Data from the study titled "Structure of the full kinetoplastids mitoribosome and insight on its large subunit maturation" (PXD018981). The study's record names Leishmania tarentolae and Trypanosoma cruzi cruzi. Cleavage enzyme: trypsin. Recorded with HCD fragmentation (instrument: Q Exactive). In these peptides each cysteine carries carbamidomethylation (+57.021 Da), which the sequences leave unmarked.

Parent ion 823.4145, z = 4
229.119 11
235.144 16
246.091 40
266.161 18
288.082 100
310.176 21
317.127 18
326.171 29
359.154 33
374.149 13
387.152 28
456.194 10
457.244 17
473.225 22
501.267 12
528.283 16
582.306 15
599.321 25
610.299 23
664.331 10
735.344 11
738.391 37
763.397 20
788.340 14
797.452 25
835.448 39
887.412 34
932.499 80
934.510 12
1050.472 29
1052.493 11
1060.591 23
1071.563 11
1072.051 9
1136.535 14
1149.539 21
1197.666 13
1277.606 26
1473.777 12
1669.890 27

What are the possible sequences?
N[+0.9840]GDVGTDKVYVGAMNVPVEFHKPHVAAFYK 95%

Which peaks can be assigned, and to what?
- 229.119: int(VE)
- 246.091: int(MN)
- 266.161: int(HK)
- 288.082: b3
- 310.176: y2
- 317.127: int(AMN)
- 326.171: int(PVE)
- 359.154: a4
- 374.149: int(GAMN)
- 387.152: b4
- 457.244: y3
- 528.283: y4
- 599.321: y5
- 610.299: int(PVEFH)
- 738.391: int(PVEFHK)
- 788.340: b8
- 835.448: y7
- 887.412: b9
- 932.499: y8
- 1050.472: b10
- 1060.591: y9
- 1071.563: y19^2
- 1149.539: b11
- 1197.666: y10
- 1277.606: b13
- 1473.777: y12
- 1669.890: y14

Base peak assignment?
The peak at m/z 288.082 belongs to b3, i.e. the first 3 residues (NGD), charge 1+.

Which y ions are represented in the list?
y2, y3, y4, y5, y7, y8, y9, y10, y12, y14 and y19.